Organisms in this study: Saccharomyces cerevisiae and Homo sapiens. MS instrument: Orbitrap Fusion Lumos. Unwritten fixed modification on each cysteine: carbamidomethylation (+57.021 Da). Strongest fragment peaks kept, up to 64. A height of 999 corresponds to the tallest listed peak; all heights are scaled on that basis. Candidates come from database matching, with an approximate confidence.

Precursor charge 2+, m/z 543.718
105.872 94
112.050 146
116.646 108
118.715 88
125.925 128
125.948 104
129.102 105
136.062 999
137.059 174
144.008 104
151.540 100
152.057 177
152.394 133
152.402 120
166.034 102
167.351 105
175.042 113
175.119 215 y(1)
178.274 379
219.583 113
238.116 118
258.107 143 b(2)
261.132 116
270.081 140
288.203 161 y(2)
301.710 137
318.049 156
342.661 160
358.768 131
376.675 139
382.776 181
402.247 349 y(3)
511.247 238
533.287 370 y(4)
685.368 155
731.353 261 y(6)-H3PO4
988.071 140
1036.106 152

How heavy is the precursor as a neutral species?
(m/z − 1.00728) × 2 = 1085.421 Da.

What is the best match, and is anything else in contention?
EQS[+79.9663]EMNLR
Est. probability: 99%